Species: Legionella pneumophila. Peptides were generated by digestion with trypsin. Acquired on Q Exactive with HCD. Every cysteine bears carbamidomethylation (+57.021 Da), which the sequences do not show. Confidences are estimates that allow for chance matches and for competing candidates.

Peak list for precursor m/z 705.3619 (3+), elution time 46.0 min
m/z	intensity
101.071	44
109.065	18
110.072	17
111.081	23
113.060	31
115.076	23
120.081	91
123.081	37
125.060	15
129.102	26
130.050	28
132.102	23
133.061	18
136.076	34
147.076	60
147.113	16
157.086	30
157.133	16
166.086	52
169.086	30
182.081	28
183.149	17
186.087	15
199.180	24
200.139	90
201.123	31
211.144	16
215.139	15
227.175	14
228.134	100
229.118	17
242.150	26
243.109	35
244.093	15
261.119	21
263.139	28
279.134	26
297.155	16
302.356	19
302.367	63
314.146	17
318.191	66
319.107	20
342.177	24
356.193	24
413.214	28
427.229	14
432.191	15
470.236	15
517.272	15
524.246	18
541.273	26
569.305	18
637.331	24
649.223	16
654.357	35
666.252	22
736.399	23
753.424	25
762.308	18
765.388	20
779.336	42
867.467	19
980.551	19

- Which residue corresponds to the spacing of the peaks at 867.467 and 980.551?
  The residue matching the gap of 113.084 is leucine or isoleucine (L/I), residue mass 113.084.

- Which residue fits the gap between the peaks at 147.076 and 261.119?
  The gap equals 114.043 and corresponds to asparagine (N), which has a residue mass of 114.043.

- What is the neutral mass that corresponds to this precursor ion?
  Subtract 1.00728 from the m/z and multiply the result by 3: 2113.064 Da.

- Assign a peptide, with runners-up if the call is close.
    NLNAQIVNLNQIIGNM(+15.99)SNQ, 0.99

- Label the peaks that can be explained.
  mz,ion
101.071,imm. Q
130.050,y1-NH3
147.076,y1
200.139,a2
228.134,b2
243.109,y2-H2O
244.093,y2-NH3
261.119,y2
314.146,int. NAQ
319.107,int. GNM(+15.99)
342.177,b3
356.193,int. LNQ
413.214,b4
427.229,int. LNAQ
432.191,int. IGNM(+15.99)
470.236,int. NLNQ
524.246,b5-NH3
541.273,b5
637.331,b6-NH3
649.223,y6-NH3
654.357,b6
666.252,y6
736.399,b7-NH3
753.424,b7
762.308,y7-NH3
779.336,y7
867.467,b8
980.551,b9

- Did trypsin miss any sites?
  None were missed.

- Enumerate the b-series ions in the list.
  b2, b3, b4, b5, b6, b7, b8 and b9.

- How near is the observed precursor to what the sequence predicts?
  The deviation from the calculated m/z of 705.3601 is +2.5 ppm.

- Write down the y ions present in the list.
  y1, y2, y6 and y7.